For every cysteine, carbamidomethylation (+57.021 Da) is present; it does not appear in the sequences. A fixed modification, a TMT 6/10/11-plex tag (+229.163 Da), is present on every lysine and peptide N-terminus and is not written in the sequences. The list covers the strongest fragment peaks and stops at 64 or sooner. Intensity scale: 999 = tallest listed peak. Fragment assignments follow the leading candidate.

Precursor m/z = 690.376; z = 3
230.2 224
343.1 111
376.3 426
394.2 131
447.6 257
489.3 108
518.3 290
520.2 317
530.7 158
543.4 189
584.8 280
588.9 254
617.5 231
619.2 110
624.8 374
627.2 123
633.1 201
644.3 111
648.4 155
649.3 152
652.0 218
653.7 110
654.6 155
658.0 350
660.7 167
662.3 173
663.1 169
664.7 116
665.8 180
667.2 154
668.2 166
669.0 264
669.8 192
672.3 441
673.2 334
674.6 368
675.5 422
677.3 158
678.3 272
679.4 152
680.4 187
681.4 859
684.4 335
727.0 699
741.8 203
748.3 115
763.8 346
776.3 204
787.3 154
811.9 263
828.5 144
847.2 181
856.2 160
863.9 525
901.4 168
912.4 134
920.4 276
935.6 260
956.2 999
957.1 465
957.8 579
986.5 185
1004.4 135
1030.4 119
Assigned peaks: {"376.3": "y1 +K", "518.3": "y3 +AA", "617.5": "y4 +V", "520.2": "y8 2+", "584.8": "y9 2+ +E", "763.8": "y12 2+ +TQE", "828.5": "y13 2+ +E", "863.9": "y14 2+ +A", "343.1": "b1 +L", "543.4": "b3 +AE", "644.3": "b4 +T", "901.4": "b6 +QE", "1030.4": "b7 +E", "727.0": "b11 2+", "811.9": "b13 2+ +VA", "684.4": "prec-H2O 3+"}
Leading candidate: LAETQEEISAEVAAK with a sodium ion in place of a proton (+21.982 Da); the site is not settled [90%]
From protein: Putative RNA-binding protein Luc7-like 2 (Luc7l2, Q7TNC4)

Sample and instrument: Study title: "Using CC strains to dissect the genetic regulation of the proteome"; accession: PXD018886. The sample material stems from Mus musculus. The sample: material: liver; strain: Collaborative Cross inbred strains (mixed); mixed: 10 Collaborative Cross mice of both sexes plus pooled reference channel. Enzyme: trypsin. Acquisition: CID on Orbitrap Fusion Lumos. Fragments were measured at unit resolution, so match them within 0.5 m/z.